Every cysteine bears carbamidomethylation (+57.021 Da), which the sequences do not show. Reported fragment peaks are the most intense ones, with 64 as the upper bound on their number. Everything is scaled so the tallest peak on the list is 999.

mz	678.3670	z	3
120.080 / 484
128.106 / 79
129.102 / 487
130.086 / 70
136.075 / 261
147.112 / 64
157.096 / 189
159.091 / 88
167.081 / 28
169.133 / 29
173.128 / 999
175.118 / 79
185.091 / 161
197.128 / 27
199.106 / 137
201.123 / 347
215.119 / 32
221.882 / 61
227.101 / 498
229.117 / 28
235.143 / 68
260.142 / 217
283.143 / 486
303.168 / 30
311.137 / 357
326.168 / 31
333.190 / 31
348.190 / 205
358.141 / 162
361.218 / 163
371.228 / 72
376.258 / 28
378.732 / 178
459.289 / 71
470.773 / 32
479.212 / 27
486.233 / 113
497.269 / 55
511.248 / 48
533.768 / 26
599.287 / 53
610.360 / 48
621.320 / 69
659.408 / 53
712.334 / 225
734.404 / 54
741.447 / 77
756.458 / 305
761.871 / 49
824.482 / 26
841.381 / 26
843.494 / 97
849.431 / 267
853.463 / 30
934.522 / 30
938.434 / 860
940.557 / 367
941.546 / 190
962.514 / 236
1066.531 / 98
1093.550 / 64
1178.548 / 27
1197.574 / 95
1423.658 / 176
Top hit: KLESYLDLMPSPSLAQLK
Assignment confidence: 0.99
Calculated monoisotopic mass: 2032.0915 Da
Error: -6.0 ppm
Matched intensity: 25%
Protein: HAUS augmin-like complex subunit 1 (Haus1, Q8BHX1)
Protein positions: 237-254
Organism: Mus musculus
Measured neutral mass: 2032.079 Da
Residues the ladder does not order: K1-E3, S4-Y5, S13-L14, A15-L17
Fragment assignments: 129.102: y1-H2O | 130.086: y1-NH3 | 136.075: Imm-Y | 147.112: y1 | 371.228: b3 | 378.732: y7++ | 459.289: y4 | 470.773: y9++ | 479.212: internal SYLD | 497.269: internal PSLAQ | 621.320: b5 | 659.408: y6 | 734.404: b6 | 756.458: y7 | 843.494: y8 | 849.431: b7 | 934.522: a8 | 962.514: b8 | 1093.550: b9
Likely also present: SIFYVPEMKPSMFDVSR, charge 3, m/z 678.33; its peaks: 175.118: y1 | 201.123: b2 | 348.190: b3 | 361.218: y3 | 841.381: y7 | 938.434: y8 | 1066.531: y9 | 1197.574: y10 | 1423.658: y12

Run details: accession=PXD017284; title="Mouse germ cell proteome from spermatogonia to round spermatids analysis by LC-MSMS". Organism(s): Mus musculus. The protease used was trypsin. The instrument was Q Exactive HF, and the fragmentation method was HCD.